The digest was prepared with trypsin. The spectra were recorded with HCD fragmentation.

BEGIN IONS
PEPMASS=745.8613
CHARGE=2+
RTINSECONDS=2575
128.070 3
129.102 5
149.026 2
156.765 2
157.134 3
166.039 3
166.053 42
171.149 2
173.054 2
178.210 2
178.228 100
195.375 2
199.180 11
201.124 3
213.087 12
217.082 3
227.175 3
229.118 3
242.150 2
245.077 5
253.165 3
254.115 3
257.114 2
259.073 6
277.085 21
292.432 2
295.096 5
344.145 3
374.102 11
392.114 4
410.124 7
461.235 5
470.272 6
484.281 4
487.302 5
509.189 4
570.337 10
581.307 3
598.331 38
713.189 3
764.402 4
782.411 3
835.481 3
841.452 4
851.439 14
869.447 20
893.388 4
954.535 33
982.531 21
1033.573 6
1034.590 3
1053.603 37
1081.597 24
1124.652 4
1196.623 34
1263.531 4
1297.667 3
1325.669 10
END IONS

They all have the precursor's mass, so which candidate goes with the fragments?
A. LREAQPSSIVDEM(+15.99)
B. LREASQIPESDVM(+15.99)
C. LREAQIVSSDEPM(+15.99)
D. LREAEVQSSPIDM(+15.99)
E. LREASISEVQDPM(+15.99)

A - LREAQPSSIVDEM(+15.99). Matching the b and y ions to the spectrum gives 13 for A, 3 for B, 5 for C, 3 for D and 3 for E.

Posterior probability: 99%
Fragment matches: 166.053 y1; 201.124 SI internal; 217.082 DE-CO internal; 245.077 DE internal; 253.165 b2-NH3; 277.085 y2-H2O; 295.096 y2; 344.145 VDE internal; 392.114 y3-H2O; 410.124 y3; 470.272 b4; 509.189 y4; 570.337 a5; 581.307 b5-NH3; 598.331 b5; 764.402 b7-H2O; 782.411 b7; 841.452 a8; 851.439 b8-H2O; 869.447 b8; 893.388 y8; 954.535 a9; 982.531 b9; 1053.603 a10; 1081.597 b10; 1196.623 b11; 1297.667 a12; 1325.669 b12